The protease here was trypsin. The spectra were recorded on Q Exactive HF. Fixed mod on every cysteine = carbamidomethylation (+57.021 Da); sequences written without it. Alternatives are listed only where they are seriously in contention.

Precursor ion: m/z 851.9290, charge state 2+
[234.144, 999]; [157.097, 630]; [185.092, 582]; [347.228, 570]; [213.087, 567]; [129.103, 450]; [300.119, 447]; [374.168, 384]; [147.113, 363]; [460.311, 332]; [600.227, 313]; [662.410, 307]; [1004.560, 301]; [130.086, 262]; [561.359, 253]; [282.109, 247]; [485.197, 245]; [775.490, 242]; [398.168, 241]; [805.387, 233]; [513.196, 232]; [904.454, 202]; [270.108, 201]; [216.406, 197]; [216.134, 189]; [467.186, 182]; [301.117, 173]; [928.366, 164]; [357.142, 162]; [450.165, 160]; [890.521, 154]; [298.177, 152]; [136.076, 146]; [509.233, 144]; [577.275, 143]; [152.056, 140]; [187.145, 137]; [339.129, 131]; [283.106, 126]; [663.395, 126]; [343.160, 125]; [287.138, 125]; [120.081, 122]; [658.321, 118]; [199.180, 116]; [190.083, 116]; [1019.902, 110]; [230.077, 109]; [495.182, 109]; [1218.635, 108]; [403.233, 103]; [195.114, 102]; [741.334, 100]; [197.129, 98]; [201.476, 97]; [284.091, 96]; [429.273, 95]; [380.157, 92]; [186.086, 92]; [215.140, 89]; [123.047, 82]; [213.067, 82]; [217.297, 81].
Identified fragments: 147.11 y1, 234.14 y2, 347.23 y3, 460.31 y4, 561.36 y5, 662.41 y6, 775.49 y7, 890.52 y8, 1004.56 y9, 185.09 b2, 300.12 b3, 357.14 b4, 485.20 b5, 600.23 b6, 928.37 b9, 129.10 y1-H2O, 130.09 y1-NH3, 216.13 y2-H2O, 282.11 b3-H2O, 339.13 b4-H2O, 467.19 b5-H2O, 157.10 a2, 186.09 int GQ, 187.15 int LT-CO, 197.13 int LT-H2O, 213.09 int PN[+0.9840], 215.14 int LT, 230.08 int ND, 270.11 int PN[+0.9840]G, 343.16 int QDV, 398.17 int PN[+0.9840]GQ, 429.27 int LTTL, 513.20 int PN[+0.9840]GQD
Candidates: {"SPN[+0.9840]GQDVNDLTTLLSK": 0.99}
Modifications: deamidation on N3
Bonds covered: 14 of 15
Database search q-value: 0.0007
Protein match: Uncharacterized protein (PROFUN_08292, A0A2P6NK07)
Protein positions: 36-51